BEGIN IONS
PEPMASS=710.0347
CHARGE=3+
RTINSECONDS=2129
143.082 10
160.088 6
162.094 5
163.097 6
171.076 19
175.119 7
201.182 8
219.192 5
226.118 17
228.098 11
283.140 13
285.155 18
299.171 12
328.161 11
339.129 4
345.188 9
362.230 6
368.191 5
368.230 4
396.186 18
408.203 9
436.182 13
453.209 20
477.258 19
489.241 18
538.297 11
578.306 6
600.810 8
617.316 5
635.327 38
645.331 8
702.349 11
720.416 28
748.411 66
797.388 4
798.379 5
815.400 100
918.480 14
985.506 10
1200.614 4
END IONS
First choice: [+304.2054]-GDTGLP[+15.9949]GPQGIP[+15.9949]GGVGSP[+15.9949]GR (moderate)
Annotation:
- int(P[+15.9949]G-CO), 143.08
- int(P[+15.9949]G), 171.08
- y1, 175.12
- int(PQ), 226.12
- int(P[+15.9949]GG), 228.10
- int(GPQ), 283.14
- int(QGI), 299.17
- y3-NH3, 328.16
- y3, 345.19
- b1, 362.23
- int(P[+15.9949]GPQ), 396.19
- y9++, 408.20
- int(P[+15.9949]GPQG), 453.21
- b2, 477.26
- y5, 489.24
- b3, 578.31
- b4-H2O, 617.32
- b4, 635.33
- y7, 645.33
- y8, 702.35
- a5, 720.42
- b5, 748.41
- y9-H2O, 797.39
- y9-NH3, 798.38
- y9, 815.40
- b7, 918.48
- y11, 985.51
- b10, 1200.61

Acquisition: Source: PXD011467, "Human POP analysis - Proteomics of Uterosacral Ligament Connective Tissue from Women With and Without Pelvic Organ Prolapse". Material from Homo sapiens was analysed. The sample: material: uterosacral ligament connective tissue. The proteins underwent trypsin digestion. The spectra were recorded on Q Exactive.